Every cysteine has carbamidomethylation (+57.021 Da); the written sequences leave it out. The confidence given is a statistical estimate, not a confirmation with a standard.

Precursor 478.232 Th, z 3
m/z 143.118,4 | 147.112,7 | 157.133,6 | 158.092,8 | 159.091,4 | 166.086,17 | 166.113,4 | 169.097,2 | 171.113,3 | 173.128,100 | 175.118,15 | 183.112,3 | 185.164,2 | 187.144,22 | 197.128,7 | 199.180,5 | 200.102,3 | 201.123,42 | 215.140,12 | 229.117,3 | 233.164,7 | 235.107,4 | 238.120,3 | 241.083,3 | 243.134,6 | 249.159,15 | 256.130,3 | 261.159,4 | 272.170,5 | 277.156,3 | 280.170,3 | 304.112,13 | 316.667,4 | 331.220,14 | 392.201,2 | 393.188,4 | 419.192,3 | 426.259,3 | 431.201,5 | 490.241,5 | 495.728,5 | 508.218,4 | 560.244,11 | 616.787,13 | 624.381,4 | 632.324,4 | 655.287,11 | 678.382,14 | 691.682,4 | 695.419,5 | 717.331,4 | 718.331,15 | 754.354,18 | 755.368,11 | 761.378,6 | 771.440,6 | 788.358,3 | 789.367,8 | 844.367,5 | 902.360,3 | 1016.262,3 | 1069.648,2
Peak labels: 175.12 is y1 +R | 331.22 is y2 +R | 166.11 is y2^2 | 632.32 is y4 +WD | 316.67 is y4^2 | 431.20 is y7^2 +GGD | 495.73 is y8^2 +E | 560.24 is y9^2 +E | 616.79 is y10^2 +I | 201.12 is b2 +SL | 158.09 is y1-NH3 | 844.37 is y7-NH3 | 183.11 is b2-H2O | 173.13 is a2 | 215.14 is int(IE-CO) | 243.13 is int(IE) | 159.09 is W immonium
Candidates: {"SLIEEGGDWDRR": "secure"}
Calculated monoisotopic mass: 1431.6743 Da
Matched intensity: 47%
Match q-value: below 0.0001
Taxon: Bos taurus
Precursor neutral mass: 1431.674 Da
Order not shown by the fragments: S1-L2, G6-D8, W9-D10

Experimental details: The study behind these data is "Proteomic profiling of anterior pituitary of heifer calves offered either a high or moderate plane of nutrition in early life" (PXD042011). The sample was sourced from Bos taurus. The sample: material: anterior pituitary; treatment: high plane of nutrition; time: 21 weeks of age. The proteins were cleaved with trypsin. Which instrument and fragmentation? Q Exactive HF and HCD.